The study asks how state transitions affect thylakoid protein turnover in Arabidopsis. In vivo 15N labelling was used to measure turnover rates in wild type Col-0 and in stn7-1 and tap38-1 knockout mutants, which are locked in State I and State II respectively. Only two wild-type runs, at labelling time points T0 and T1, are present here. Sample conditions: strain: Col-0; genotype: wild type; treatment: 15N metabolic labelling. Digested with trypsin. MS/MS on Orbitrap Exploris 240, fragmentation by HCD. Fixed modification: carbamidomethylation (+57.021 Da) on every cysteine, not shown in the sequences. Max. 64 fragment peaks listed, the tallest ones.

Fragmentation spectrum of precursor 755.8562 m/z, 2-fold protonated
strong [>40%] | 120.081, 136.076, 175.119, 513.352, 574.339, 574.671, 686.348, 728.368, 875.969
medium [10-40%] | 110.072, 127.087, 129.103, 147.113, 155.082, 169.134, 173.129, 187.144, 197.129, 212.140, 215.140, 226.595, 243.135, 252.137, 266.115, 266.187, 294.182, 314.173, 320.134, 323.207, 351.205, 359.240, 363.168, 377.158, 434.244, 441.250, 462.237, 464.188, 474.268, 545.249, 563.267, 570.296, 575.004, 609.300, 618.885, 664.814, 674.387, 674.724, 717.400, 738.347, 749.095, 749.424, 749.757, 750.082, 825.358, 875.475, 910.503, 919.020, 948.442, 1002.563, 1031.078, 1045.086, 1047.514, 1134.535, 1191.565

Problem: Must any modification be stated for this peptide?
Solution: Yes, list cyclisation to pyroglutamate on the N-terminus.

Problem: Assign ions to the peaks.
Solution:
mz,ion
175.119,y1
359.240,y3
474.268,y4
686.348,y6
948.442,y8
1047.514,y9
1134.535,y10
1191.565,y11
664.814,y12^2+
320.134,b3
377.158,b4
464.188,b5
563.267,b6
825.358,b8
545.249,b6-H2O
155.082,a2
110.072,imm(H)
120.081,imm(F)

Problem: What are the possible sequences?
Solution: (pyro)-QAHGSVFDPDDALR - 0.99

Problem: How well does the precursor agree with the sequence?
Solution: The m/z should be 755.8497 in theory, so the error is +8.6 ppm.

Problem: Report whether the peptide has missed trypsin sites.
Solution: There are none.